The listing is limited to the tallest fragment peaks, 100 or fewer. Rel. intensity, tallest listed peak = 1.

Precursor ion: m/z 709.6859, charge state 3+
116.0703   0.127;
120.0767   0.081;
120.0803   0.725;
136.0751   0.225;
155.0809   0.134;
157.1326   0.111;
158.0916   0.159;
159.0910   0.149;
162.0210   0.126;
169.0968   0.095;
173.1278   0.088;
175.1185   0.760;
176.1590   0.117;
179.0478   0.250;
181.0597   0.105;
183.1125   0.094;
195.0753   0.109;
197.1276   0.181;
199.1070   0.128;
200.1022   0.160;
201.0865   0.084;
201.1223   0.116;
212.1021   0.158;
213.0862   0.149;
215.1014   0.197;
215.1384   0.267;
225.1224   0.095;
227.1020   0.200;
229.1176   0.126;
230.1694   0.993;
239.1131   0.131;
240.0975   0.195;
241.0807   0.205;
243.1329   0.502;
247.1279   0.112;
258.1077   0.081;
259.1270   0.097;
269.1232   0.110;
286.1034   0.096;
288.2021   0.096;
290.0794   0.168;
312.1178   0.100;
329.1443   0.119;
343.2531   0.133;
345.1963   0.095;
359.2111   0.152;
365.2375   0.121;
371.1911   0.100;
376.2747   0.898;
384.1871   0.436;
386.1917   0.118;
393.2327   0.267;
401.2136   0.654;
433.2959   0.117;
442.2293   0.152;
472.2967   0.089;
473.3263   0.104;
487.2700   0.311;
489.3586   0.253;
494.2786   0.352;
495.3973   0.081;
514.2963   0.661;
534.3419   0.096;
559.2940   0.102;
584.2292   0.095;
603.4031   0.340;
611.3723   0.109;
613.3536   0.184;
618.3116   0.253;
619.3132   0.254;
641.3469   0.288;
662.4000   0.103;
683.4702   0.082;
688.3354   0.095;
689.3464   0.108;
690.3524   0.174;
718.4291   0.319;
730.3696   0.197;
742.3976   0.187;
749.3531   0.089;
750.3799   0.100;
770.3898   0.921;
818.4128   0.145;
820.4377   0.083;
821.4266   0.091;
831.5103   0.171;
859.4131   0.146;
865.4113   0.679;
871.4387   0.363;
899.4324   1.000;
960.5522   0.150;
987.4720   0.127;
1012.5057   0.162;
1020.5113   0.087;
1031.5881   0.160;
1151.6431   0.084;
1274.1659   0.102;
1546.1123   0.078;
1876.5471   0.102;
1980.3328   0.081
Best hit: [+229.1629]-YTFEEIQQETDIPER 0.99
Chemical formula: C91[13C]4H144N21[15N]O33; Theoretical neutral mass: 2126.0371 Da; Error: -0.6 ppm; Intensity explained: 42%; Source protein: Cullin-3 (CUL3, Q13618); Protein's organism: Homo sapiens; Measured neutral mass: 2126.036 Da; Residues the ladder does not order: I6-Q7, T10-D11, P13-E14
Fragment assignments: [(120.08, "immonium F"), (136.08, "immonium Y"), (158.09, "y1-17"), (175.12, "y1"), (230.17, "intact tag"), (365.24, "a1"), (371.19, "internal EIQ"), (384.19, "y3-17"), (393.23, "b1"), (401.21, "y3"), (494.28, "b2"), (514.30, "y4"), (613.35, "a3"), (641.35, "b3"), (730.37, "y6"), (742.40, "a4"), (770.39, "b4"), (859.41, "y7"), (871.44, "a5"), (899.43, "b5"), (987.47, "y8")]

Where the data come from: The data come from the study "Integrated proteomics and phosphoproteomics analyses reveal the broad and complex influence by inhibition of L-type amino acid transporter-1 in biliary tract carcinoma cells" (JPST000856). Material from Homo sapiens was analysed. Conditions of this sample: strain: KKU-213; material: biliary tract cancer cells; extract: whole proteome. Digest: trypsin. Instrument of acquisition: Q Exactive.